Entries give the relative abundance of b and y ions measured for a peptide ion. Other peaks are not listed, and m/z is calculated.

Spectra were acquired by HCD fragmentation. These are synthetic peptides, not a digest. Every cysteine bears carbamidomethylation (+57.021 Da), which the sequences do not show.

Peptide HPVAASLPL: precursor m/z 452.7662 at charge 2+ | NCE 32
- 132.102|0.008 (y1+)
- 229.155|1.000 (y2+)
- 235.119|0.167 (b2+)
- 334.187|0.030 (b3+)
- 342.239|0.006 (y3+)
- 387.219|0.018 (b8++)
- 405.224|0.030 (b4+)
- 476.262|0.055 (b5+)
- 563.294|0.124 (b6+)
- 676.378|0.122 (b7+)

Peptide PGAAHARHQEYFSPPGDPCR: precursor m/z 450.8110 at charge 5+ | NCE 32
- 155.081|0.107 (b2+)
- 175.119|0.287 (y1+)
- 216.605|0.203 (y3++)
- 226.119|0.062 (b3+)
- 297.156|0.031 (b4+)
- 309.495|0.032 (b9+++)
- 335.150|0.158 (y2+)
- 352.509|0.246 (b10+++)
- 399.710|0.022 (b8++)
- 406.864|0.250 (b11+++)
- 432.202|1.000 (y3+)
- 434.215|0.031 (b5+)
- 455.886|0.029 (b12+++)
- 463.739|0.096 (b9++)
- 484.897|0.104 (b13+++)
- 517.248|0.031 (b14+++)
- 528.260|0.464 (b10++)
- 547.229|0.024 (y4+)
- 604.251|0.165 (y5+)
- 609.792|0.466 (b11++)
- 683.326|0.167 (b12++)
- 701.304|0.136 (y6+)
- 718.329|0.140 (y19+++)
- 726.842|0.103 (b13++)

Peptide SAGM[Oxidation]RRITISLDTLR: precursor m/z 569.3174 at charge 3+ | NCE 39
- 159.076|0.326 (b2+)
- 175.119|1.000 (y1+)
- 216.098|0.066 (b3+)
- 288.203|0.081 (y2+)
- 309.184|0.009 (y5++)
- 338.171|0.038 (b6++)
- 352.701|0.011 (y6++)
- 389.251|0.911 (y3+)
- 445.237|0.014 (b8++)
- 504.278|0.337 (y4+)
- 545.295|0.037 (b10++)
- 601.837|0.018 (b11++)
- 617.362|0.202 (y5+)
- 659.351|0.186 (b12++)
- 704.394|0.552 (y6+)
- 709.875|0.031 (b13++)
- 766.417|0.036 (b14++)
- 817.478|0.156 (y7+)
- 918.525|0.117 (y8+)
- 1031.609|0.052 (y9+)

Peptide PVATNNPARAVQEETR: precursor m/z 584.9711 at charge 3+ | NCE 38
- 175.119|0.368 (y1+)
- 197.128|0.262 (b2+)
- 268.166|0.060 (b3+)
- 276.167|0.268 (y2+)
- 405.209|0.058 (y3+)
- 578.807|0.113 (y10++)
- 635.829|0.059 (y11++)
- 662.310|0.082 (y5+)
- 692.850|0.067 (y12++)
- 743.374|0.239 (y13++)
- 778.892|1.000 (y14++)
- 828.427|0.487 (y15++)
- 832.416|0.047 (y7+)

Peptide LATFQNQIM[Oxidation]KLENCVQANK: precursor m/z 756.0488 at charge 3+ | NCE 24
- 147.113|0.107 (y1+)
- 185.128|0.633 (b2+)
- 261.156|0.180 (y2+)
- 286.176|0.346 (b3+)
- 332.193|0.268 (y3+)
- 417.200|0.064 (y7++)
- 433.245|0.067 (b4+)
- 460.251|0.225 (y4+)
- 481.722|0.021 (y8++)
- 559.320|0.185 (y5+)
- 561.303|0.165 (b5+)
- 596.313|0.166 (b10++)
- 602.311|0.152 (y10++)
- 652.855|0.220 (b11++)
- 675.346|0.056 (b6+)
- 675.829|0.217 (y11++)
- 717.376|0.316 (b12++)
- 719.350|0.218 (y6+)
- 732.371|0.312 (y12++)
- 774.398|0.071 (b13++)
- 796.400|0.184 (y13++)
- 803.405|0.080 (b7+)
- 833.393|0.616 (y7+)
- 853.422|0.756 (y14++)
- 854.413|0.500 (b14++)
- 903.948|0.024 (b15++)
- 916.489|0.067 (b8+)
- 917.451|0.679 (y15++)
- 962.436|0.483 (y8+)
- 967.977|0.108 (b16++)
- 990.985|0.512 (y16++)
- 1003.495|0.087 (b17++)
- 1041.509|1.000 (y17++)
- 1060.517|0.017 (b18++)
- 1063.524|0.091 (b9+)
- 1075.520|0.104 (y9+)
- 1077.028|0.242 (y18++)
- 1433.746|0.021 (b12+)

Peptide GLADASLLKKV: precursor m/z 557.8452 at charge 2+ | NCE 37
- 118.086|0.052 (y1+)
- 171.113|1.000 (b2+)
- 242.150|0.162 (b3+)
- 246.181|0.411 (y2+)
- 344.242|0.047 (y6++)
- 357.177|0.107 (b4+)
- 374.276|0.405 (y3+)
- 379.760|0.069 (y7++)
- 428.214|0.017 (b5+)
- 437.274|0.055 (y8++)
- 472.792|0.070 (y9++)
- 487.360|0.164 (y4+)
- 515.246|0.029 (b6+)
- 600.444|0.104 (y5+)
- 687.476|0.186 (y6+)
- 758.513|0.166 (y7+)
- 873.540|0.207 (y8+)
- 944.578|0.307 (y9+)

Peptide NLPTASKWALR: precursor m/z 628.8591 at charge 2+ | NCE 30
- 175.119|0.035 (y1+)
- 228.134|0.098 (b2+)
- 288.203|0.005 (y2+)
- 325.187|0.012 (b3+)
- 359.240|0.017 (y3+)
- 416.245|0.023 (y7++)
- 426.235|0.004 (b4+)
- 466.769|0.048 (y8++)
- 515.296|1.000 (y9++)
- 545.319|0.049 (y4+)
- 571.838|0.052 (y10++)
- 584.304|0.005 (b6+)
- 673.414|0.023 (y5+)
- 760.446|0.062 (y6+)
- 831.484|0.076 (y7+)
- 898.478|0.003 (b8+)
- 932.531|0.070 (y8+)
- 1029.584|0.538 (y9+)

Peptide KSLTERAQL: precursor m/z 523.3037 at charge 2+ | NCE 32
- 132.102|0.011 (y1+)
- 216.134|0.061 (b2+)
- 260.160|0.007 (y2+)
- 329.218|0.026 (b3+)
- 331.198|0.004 (y3+)
- 358.208|0.005 (b6++)
- 393.727|0.009 (b7++)
- 415.740|0.004 (y7++)
- 430.266|0.008 (b4+)
- 457.756|0.085 (b8++)
- 487.299|0.050 (y4+)
- 559.309|0.008 (b5+)
- 616.341|0.091 (y5+)
- 715.410|0.013 (b6+)
- 717.389|0.348 (y6+)
- 830.473|0.414 (y7+)
- 914.505|0.013 (b8+)
- 917.505|1.000 (y8+)

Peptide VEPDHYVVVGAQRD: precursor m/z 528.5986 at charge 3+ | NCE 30
- 134.045|0.174 (y1+)
- 229.118|0.516 (b2+)
- 290.146|0.044 (y2+)
- 323.169|0.100 (y6++)
- 418.204|0.126 (y3+)
- 420.698|0.061 (b7++)
- 470.232|0.045 (b8++)
- 489.242|0.134 (y4+)
- 546.263|1.000 (y5+)
- 572.299|0.245 (y10++)
- 629.812|0.046 (y11++)
- 645.331|0.469 (y6+)
- 678.339|0.903 (y12++)
- 741.320|0.042 (b6+)
- 742.860|0.032 (y13++)
- 744.400|0.375 (y7+)
- 840.389|0.218 (b7+)
- 843.468|0.257 (y8+)
- 939.457|0.226 (b8+)
- 1006.532|0.161 (y9+)

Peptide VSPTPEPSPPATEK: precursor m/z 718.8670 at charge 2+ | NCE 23
- 147.113|0.006 (y1+)
- 187.108|0.020 (b2+)
- 276.155|0.006 (y2+)
- 284.160|0.004 (b3+)
- 377.203|0.007 (y3+)
- 385.208|0.109 (b4+)
- 413.719|0.015 (y8++)
- 448.240|0.002 (y4+)
- 482.261|0.003 (b5+)
- 526.767|0.284 (y10++)
- 545.293|0.003 (y5+)
- 577.290|0.014 (y11++)
- 611.304|0.032 (b6+)
- 625.817|1.000 (y12++)
- 642.346|0.025 (y6+)
- 669.333|0.135 (y13++)
- 729.378|0.003 (y7+)
- 795.388|0.011 (b8+)
- 826.430|0.105 (y8+)
- 892.441|0.002 (b9+)
- 955.473|0.009 (y9+)
- 1052.526|0.278 (y10+)
- 1060.531|0.002 (b11+)
- 1153.573|0.015 (y11+)
- 1161.579|0.003 (b12+)
- 1250.626|0.025 (y12+)
- 1290.621|0.004 (b13+)

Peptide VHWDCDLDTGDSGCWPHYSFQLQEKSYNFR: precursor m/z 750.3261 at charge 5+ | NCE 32
- 175.119|0.142 (y1+)
- 237.135|0.833 (b2+)
- 269.624|0.026 (b4++)
- 322.187|0.055 (y2+)
- 349.639|0.037 (b5++)
- 407.153|0.213 (b6++)
- 407.714|0.095 (y6++)
- 423.214|0.324 (b3+)
- 436.230|0.063 (y3+)
- 463.695|0.049 (b7++)
- 472.235|0.053 (y7++)
- 521.208|0.048 (b8++)
- 536.265|0.045 (y8++)
- 538.241|0.230 (b4+)
- 571.732|0.082 (b9++)
- 592.807|0.093 (y9++)
- 599.294|0.117 (y4+)
- 616.301|0.112 (y14+++)
- 648.651|0.197 (y15+++)
- 656.836|0.048 (y10++)
- 686.326|0.462 (y5+)
- 698.271|0.128 (b5+)
- 710.678|0.059 (y16+++)
- 730.370|0.056 (y11++)
- 764.021|0.035 (y17+++)
- 773.886|0.133 (y12++)
- 783.029|0.167 (y18+++)
- 812.039|0.297 (y19+++)
- 813.298|1.000 (b6+)
- 814.421|0.204 (y6+)
- 850.382|0.137 (y20+++)
- 855.418|0.226 (y13++)
- 869.389|0.251 (y21+++)
- 903.071|0.116 (y22+++)
- 923.947|0.177 (y14++)
- 926.383|0.200 (b7+)
- 941.414|0.069 (y23+++)
- 943.463|0.279 (y7+)
- 972.474|0.785 (y15++)
- 1041.409|0.202 (b8+)
- 1065.513|0.099 (y16++)
- 1071.522|0.194 (y8+)
- 1145.529|0.026 (y17++)
- 1174.039|0.041 (y18++)
- 1184.606|0.098 (y9+)
- 1217.555|0.056 (y19++)
- 1312.664|0.038 (y10+)
- 1459.733|0.028 (y11+)
- 1546.765|0.051 (y12+)
- 1709.828|0.027 (y13+)

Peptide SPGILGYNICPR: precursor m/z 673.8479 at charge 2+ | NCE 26
- 175.119|0.020 (y1+)
- 185.092|0.065 (b2+)
- 242.114|0.307 (b3+)
- 272.172|0.083 (y2+)
- 355.198|0.361 (b4+)
- 432.202|0.104 (y3+)
- 468.282|0.233 (b5+)
- 496.753|0.026 (y8++)
- 525.303|0.033 (b6+)
- 545.286|0.061 (y4+)
- 581.805|0.006 (y10++)
- 630.332|0.218 (y11++)
- 659.329|0.159 (y5+)
- 688.366|0.034 (b7+)
- 802.409|0.021 (b8+)
- 822.393|0.154 (y6+)
- 879.414|1.000 (y7+)
- 915.493|0.031 (b9+)
- 992.498|0.945 (y8+)
- 1075.524|0.024 (b10+)
- 1105.582|0.056 (y9+)
- 1162.604|0.143 (y10+)

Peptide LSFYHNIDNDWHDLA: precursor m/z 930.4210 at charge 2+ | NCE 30
- 201.123|0.074 (b2+)
- 348.192|0.055 (b3+)
- 455.225|0.321 (y4+)
- 610.273|0.028 (b10++)
- 641.304|0.157 (y5+)
- 648.314|0.177 (b5+)
- 675.297|0.117 (y11++)
- 756.331|0.047 (y6+)
- 756.829|0.067 (y12++)
- 762.357|0.161 (b6+)
- 771.842|0.155 (b12++)
- 829.355|1.000 (b13++)
- 830.363|0.062 (y13++)
- 870.374|0.094 (y7+)
- 873.879|0.065 (y14++)
- 875.441|0.107 (b7+)
- 885.897|0.237 (b14++)
- 985.401|0.089 (y8+)
- 990.468|0.108 (b8+)
- 1098.485|0.066 (y9+)
- 1104.511|0.043 (b9+)
- 1212.528|0.133 (y10+)
- 1219.538|0.283 (b10+)
- 1349.587|0.149 (y11+)
- 1405.617|0.195 (b11+)

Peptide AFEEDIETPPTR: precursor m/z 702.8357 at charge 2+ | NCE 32
- 175.119|0.056 (y1+)
- 219.113|0.427 (b2+)
- 276.167|0.012 (y2+)
- 348.155|0.148 (b3+)
- 373.219|0.076 (y3+)
- 407.227|0.002 (y7++)
- 470.272|1.000 (y4+)
- 477.198|0.048 (b4+)
- 571.320|0.493 (y5+)
- 592.225|0.110 (b5+)
- 700.362|0.628 (y6+)
- 705.309|0.024 (b6+)
- 813.446|0.323 (y7+)
- 834.352|0.010 (b7+)
- 928.473|0.354 (y8+)
- 935.399|0.006 (b8+)
- 1057.516|0.301 (y9+)
- 1186.559|0.227 (y10+)
- 1333.627|0.002 (y11+)